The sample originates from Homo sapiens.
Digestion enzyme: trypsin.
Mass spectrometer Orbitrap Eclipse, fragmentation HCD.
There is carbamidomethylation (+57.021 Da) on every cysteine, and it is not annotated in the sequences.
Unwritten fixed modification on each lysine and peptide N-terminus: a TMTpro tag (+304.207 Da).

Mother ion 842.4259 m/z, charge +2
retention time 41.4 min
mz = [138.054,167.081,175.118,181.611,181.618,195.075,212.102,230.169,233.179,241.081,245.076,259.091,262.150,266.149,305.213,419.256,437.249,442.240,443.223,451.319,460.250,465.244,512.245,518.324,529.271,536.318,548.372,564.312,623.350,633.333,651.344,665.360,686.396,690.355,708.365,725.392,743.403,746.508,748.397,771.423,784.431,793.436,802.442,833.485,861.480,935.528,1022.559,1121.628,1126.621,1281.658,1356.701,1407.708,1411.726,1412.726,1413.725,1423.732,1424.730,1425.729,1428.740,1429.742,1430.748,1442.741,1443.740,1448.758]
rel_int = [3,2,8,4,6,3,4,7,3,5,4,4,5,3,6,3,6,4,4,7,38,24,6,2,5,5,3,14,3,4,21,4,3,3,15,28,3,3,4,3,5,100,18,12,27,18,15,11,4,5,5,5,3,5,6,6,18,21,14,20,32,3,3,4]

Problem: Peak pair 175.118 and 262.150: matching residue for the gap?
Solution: The step is 87.032; serine (S) has residue mass 87.032 and matches it.

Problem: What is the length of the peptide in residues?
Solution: 12 amino acid residues.

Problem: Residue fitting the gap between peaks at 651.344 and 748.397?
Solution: Here the gap is 97.053, a match for proline (P) with its residue mass of 97.053.

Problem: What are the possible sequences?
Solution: CVSPIPVS(+79.97)PTSR (0.99)

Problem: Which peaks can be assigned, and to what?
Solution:
m/z 175.12: y1
m/z 262.15: y2
m/z 305.21: tag ion
m/z 437.25: a1
m/z 442.24: y4-H2O
m/z 443.22: y4-NH3
m/z 460.25: y4
m/z 465.24: b1
m/z 529.27: y5-H3PO4
m/z 536.32: a2
m/z 564.31: b2
m/z 623.35: a3
m/z 633.33: b3-H2O
m/z 651.34: b3
m/z 725.39: y7-H3PO4
m/z 748.40: b4
m/z 793.44: precursor-H3PO4²⁺
m/z 833.49: a5
m/z 861.48: b5
m/z 935.53: y9-H3PO4
m/z 1022.56: y10-H3PO4
m/z 1121.63: y11-H3PO4
m/z 1126.62: b8-H3PO4

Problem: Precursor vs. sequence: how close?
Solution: The calculated m/z comes out at 842.4267, for an error of -0.9 ppm.

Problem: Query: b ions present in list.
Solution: b1, b2, b3, b4 and b5.

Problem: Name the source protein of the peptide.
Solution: Myopalladin (MYPN, Q86TC9), residues 811 to 822.

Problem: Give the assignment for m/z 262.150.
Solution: The peak at m/z 262.150 is assigned to y2, which represents the last 2 residues (SR), charge 1+.